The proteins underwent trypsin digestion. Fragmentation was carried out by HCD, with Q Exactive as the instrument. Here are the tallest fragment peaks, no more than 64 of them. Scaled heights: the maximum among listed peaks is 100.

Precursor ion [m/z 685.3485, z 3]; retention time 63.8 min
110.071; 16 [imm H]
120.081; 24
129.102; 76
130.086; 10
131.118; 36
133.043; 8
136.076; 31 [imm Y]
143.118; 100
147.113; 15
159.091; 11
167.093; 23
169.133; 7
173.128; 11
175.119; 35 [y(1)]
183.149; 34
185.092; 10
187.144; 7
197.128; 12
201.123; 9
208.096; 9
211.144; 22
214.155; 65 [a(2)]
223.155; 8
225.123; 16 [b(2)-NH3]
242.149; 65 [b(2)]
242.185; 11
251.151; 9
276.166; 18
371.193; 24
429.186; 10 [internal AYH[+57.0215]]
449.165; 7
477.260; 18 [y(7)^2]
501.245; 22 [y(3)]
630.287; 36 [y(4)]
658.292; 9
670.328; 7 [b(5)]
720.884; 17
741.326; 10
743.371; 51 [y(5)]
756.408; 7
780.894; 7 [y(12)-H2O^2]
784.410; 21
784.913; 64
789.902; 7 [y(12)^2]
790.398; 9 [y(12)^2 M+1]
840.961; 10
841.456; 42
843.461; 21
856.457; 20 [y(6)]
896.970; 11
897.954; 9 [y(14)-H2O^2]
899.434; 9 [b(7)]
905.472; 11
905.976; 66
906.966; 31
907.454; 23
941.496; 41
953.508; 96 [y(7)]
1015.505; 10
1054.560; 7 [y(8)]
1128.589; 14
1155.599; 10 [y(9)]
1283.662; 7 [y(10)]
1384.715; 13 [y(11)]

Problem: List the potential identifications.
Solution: LQAYH[+57.0215]TQTTPLIEYYR
Assignment confidence: 90%
Other candidates: none found

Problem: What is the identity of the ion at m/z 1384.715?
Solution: m/z 1384.715: y(11), the last 11 residues (TQTTPLIEYYR), charge 1+.

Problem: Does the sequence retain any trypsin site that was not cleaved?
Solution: No missed cleavages.

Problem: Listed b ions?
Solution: b2, b5 and b7.

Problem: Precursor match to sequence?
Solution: A theoretical m/z of 685.3496 puts the error at -1.6 ppm.